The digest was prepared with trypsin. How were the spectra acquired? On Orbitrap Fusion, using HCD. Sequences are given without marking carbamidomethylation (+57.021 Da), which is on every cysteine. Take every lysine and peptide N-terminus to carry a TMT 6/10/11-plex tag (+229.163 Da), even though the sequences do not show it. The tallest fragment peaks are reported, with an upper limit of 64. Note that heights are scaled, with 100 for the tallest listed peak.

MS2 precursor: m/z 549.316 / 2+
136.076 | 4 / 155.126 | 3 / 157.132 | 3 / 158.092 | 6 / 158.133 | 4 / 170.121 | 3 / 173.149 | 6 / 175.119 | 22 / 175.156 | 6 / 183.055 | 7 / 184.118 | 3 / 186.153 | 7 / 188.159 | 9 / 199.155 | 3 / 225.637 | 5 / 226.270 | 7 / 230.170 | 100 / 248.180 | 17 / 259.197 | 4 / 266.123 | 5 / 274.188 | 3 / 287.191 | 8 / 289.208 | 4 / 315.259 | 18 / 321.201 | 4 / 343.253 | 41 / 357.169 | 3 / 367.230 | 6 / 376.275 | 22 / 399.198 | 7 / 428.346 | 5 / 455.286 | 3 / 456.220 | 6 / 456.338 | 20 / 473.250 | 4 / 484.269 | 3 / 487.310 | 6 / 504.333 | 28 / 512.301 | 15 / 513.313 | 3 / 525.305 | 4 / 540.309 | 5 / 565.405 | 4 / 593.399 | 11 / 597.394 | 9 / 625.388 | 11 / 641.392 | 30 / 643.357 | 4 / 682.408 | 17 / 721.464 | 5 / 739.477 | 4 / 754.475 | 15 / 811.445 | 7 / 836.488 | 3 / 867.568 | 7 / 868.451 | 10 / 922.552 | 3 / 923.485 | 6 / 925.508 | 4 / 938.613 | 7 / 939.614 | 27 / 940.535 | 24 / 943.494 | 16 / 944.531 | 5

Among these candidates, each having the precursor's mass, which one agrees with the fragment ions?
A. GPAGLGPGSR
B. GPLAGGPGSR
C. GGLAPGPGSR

Selected: A, GPAGLGPGSR. Per candidate, the matched b and y ions number 10 for A, 7 for B and 7 for C.

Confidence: near certain, 99%
Annotation:
cleaved tag: 230.170
y1: 175.119
b6: 682.408
b4: 512.301
b5: 625.388
a5: 597.394
b1: 287.191
y9: 811.445
y4-NH3: 399.198
y1-NH3: 158.092
y5-NH3: 456.220
p-H2O++: 540.309
y7: 643.357
a1: 259.197
y5: 473.250
b3: 455.286
b8: 836.488